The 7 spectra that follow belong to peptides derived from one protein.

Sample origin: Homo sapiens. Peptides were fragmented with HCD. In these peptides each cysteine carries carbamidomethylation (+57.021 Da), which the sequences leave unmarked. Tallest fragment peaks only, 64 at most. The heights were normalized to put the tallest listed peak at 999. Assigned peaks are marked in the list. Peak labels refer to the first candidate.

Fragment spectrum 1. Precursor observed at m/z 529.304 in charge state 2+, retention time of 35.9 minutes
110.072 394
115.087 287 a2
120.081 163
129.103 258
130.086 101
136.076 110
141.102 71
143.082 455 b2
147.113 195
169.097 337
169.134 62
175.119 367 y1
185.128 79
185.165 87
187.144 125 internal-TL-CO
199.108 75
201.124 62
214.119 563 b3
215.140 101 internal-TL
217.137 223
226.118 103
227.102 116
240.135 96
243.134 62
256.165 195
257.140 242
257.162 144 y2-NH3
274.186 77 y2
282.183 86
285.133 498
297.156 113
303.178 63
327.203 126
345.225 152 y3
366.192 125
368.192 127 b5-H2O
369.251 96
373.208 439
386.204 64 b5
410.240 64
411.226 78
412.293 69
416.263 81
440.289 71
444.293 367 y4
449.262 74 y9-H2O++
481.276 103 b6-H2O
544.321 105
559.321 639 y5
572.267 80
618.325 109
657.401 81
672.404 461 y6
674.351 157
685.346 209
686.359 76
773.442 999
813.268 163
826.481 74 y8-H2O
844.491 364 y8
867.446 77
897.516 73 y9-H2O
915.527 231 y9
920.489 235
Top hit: AAAATLDVAVR
Est. probability: 0.99
Other candidates: none in contention

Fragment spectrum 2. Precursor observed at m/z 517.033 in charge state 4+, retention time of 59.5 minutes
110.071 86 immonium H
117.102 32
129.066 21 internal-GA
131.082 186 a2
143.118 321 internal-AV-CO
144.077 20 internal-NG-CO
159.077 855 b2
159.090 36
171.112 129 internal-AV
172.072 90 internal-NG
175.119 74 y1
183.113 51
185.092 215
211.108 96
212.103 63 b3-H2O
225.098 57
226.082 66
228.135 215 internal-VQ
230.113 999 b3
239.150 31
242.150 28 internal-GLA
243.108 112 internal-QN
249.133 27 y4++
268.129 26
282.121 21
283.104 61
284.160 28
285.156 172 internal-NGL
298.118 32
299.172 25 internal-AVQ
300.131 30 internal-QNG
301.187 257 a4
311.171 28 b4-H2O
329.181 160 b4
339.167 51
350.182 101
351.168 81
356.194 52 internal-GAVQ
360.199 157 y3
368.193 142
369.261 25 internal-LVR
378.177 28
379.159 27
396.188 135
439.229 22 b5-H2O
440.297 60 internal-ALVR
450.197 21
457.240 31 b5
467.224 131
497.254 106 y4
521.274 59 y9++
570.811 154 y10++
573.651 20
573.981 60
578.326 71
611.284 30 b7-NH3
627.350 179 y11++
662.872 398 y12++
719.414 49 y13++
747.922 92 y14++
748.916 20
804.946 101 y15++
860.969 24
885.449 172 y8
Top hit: TGAVQNGLALVRPPGHHGQR
Est. probability: 0.99
Other candidates: none in contention

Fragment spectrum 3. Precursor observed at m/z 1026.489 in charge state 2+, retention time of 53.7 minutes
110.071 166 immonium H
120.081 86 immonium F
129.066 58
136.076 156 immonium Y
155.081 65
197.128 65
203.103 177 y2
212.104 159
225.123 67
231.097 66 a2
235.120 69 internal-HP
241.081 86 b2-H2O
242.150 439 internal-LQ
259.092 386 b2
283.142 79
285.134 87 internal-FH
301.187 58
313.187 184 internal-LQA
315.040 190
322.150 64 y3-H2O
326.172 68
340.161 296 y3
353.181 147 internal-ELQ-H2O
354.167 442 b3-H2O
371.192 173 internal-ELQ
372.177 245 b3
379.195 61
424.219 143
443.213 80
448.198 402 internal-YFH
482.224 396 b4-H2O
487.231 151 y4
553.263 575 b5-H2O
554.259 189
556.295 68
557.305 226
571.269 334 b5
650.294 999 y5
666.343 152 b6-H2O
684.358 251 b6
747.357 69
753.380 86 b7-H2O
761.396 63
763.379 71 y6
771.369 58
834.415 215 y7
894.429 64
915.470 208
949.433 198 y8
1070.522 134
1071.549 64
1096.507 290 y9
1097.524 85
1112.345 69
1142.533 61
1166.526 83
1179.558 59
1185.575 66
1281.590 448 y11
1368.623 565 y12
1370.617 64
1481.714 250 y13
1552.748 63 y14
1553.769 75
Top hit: EELQALSGQFDAIYFHPS
Est. probability: 0.99
Other candidates: none in contention

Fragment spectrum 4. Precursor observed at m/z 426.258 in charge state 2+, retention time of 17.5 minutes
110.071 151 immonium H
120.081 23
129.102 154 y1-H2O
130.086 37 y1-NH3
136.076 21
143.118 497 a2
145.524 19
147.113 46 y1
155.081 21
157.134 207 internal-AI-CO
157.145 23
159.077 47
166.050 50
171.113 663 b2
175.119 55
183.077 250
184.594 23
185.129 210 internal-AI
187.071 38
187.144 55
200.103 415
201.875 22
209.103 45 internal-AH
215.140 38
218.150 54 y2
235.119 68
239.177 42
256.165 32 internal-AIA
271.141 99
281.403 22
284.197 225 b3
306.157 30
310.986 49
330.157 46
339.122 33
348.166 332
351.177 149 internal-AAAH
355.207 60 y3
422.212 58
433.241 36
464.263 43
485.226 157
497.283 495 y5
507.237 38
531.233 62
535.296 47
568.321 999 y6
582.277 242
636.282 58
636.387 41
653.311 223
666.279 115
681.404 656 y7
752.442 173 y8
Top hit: VAIAAAHAK
Est. probability: 0.99
Other candidates: none in contention

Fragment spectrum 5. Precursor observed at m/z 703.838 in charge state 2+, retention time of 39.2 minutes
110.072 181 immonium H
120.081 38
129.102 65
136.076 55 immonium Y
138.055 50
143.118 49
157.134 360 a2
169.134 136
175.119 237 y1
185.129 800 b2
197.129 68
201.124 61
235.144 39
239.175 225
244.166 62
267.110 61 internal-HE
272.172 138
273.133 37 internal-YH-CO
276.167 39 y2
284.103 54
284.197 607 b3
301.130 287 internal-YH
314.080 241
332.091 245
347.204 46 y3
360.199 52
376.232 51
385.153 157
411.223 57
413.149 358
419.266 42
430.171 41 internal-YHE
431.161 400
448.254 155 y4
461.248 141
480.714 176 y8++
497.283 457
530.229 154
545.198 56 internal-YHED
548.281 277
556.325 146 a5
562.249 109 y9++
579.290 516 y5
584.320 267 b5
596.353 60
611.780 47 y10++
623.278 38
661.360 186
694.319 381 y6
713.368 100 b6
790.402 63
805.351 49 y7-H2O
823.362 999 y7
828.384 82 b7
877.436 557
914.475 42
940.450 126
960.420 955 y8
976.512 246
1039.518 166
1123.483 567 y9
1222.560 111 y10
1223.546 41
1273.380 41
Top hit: ALVYHEDMTATR
Est. probability: 0.99
Other candidates: none in contention

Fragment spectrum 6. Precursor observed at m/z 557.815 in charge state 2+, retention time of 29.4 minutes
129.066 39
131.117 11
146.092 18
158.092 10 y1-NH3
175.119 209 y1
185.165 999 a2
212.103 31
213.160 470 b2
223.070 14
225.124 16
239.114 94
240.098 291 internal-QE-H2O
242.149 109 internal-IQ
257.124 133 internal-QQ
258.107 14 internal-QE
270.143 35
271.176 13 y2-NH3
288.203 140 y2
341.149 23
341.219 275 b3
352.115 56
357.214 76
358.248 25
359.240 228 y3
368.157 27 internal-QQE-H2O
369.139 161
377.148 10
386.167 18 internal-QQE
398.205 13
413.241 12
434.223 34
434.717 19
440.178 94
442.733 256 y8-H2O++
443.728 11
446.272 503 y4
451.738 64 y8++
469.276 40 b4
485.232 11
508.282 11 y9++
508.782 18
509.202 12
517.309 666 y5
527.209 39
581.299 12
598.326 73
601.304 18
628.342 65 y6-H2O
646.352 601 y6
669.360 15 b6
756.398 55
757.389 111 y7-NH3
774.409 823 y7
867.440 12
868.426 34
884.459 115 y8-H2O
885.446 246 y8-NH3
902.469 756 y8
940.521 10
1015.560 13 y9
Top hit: VIQQEASALR
Est. probability: 0.99
Other candidates: none in contention

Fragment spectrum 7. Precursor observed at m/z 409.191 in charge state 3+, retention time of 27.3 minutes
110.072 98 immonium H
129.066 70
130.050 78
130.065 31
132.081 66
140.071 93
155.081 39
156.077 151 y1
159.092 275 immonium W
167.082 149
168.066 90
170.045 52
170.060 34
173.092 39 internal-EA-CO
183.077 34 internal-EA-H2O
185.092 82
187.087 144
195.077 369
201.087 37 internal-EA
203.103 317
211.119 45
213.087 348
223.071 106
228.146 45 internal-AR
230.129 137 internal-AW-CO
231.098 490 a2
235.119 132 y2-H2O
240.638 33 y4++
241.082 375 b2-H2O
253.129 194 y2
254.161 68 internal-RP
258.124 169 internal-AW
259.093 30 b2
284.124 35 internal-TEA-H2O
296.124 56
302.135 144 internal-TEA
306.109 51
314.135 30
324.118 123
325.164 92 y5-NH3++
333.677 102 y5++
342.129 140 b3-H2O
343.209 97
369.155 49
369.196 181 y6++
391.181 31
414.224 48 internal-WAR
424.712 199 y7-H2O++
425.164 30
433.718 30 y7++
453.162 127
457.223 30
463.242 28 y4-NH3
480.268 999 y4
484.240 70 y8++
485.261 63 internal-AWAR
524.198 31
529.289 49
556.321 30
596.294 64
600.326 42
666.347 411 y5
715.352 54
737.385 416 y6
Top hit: EETEAWARPH
Est. probability: 0.99
Other candidates: none in contention

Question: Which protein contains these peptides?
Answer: Polyamine deacetylase HDAC10 (HDAC10, Q969S8).

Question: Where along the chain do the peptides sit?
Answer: ALVYHEDMTATR (4-15), EELQALSGQFDAIYFHPS (81-98), TGAVQNGLALVRPPGHHGQR (119-138), VAIAAAHAK (150-158), VIQQEASALR (429-438), EETEAWARPH (439-448), AAAATLDVAVR (486-496).

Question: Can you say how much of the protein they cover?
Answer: Covered: 90 of 669 residues = 13%.